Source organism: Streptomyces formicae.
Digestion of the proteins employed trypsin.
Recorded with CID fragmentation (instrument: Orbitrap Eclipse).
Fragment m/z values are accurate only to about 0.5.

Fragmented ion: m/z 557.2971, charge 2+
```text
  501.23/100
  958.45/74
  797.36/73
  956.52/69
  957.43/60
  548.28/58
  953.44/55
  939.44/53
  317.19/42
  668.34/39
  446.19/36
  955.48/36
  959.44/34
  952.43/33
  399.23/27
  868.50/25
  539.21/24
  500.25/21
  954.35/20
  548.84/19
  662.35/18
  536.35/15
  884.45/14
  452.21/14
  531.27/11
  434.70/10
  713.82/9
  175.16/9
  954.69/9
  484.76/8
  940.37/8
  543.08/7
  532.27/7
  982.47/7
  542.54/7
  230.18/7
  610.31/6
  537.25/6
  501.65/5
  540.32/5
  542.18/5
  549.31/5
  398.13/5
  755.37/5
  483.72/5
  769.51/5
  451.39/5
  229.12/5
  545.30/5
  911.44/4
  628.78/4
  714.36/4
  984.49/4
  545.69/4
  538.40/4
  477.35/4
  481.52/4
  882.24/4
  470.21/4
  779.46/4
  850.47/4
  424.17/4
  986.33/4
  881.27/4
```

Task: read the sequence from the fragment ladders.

Precursor m/z 557.2971 at 2+ works out to 1112.580 Da neutral mass.

y series, read from the C-terminus, beginning at water plus a proton (19.018):
y1 175.16: +156.14 = R
y3 317.19: +142.03 = tentatively A + A
y4 446.19: +129.00 = E
y6 662.35: +216.16 = perhaps D + T, or E + S (order unknown)
Mass difference, last y ion to MH+: 451.24 = F with the terminal +304.21

b series, N-terminal end first, starting from the mass of a proton (1.007):
b1 452.21: +451.20 = F with the terminal +304.21
b2 539.21: +87.00 = S
b3 668.34: +129.13 = E
b4 797.36: +129.02 = E
b5 868.50: +71.14 = A
b6 939.44: +70.94 = A
Subtract the last b ion from the whole peptide (MH+, less water): 156.14 = R

Match: [TMTpro]-FSEEAAR, calculated mass 1112.579 Da.

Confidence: 0.99
Interpreted peaks:
ion	m/z
b4	797.36
precursor-H2O++	548.28
b6	939.44
y3	317.19
b3	668.34
y4	446.19
b5	868.50
b2	539.21
y6	662.35
b1	452.21
y1	175.16
b6 isotope	940.37
b2 isotope	540.32
y2-NH3	229.12
a6	911.44
b4-H2O	779.46
b5-H2O	850.47
a1	424.17